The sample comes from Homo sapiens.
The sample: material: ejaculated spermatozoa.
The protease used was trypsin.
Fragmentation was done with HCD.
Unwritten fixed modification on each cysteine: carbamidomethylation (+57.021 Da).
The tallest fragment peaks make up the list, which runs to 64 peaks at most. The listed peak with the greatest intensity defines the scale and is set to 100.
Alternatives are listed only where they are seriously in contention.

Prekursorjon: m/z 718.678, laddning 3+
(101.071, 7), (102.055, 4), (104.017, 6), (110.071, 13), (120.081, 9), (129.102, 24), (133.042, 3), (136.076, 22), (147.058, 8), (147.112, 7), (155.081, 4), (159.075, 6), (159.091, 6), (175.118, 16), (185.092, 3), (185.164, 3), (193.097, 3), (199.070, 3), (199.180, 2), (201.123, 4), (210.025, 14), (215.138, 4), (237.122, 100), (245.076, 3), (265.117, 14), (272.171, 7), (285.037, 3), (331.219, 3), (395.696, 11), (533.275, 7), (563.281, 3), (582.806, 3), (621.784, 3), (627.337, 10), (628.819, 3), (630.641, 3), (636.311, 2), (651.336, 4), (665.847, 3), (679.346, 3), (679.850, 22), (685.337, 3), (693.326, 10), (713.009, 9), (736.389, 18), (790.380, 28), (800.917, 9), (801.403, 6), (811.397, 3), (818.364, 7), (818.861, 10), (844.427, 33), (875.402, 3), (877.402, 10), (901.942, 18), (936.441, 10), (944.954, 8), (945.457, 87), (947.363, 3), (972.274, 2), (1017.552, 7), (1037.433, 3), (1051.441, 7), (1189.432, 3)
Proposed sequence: TYSDSELGHVGSYLQ(deam)GQRR (50%); else TYSDSELGHVGSYLQGQ(deam)RR (45%)
Source protein: Inactive serine protease 54 (PRSS54, Q6PEW0); Measured neutral mass: 2153.012 Da
Labelled peaks under the best match: a2 237.12, y17++ 945.46, y15++ 844.43, immonium Y 136.08, y12++ 679.85, y16++ 901.94, y13++ 736.39, y1 175.12, b2 265.12, immonium H 110.07, y14++ 800.92, immonium Q 101.07, y9++ 533.28, y11++ 651.34, immonium E 102.06, y10++ 582.81, y17+++ 630.64, y2 331.22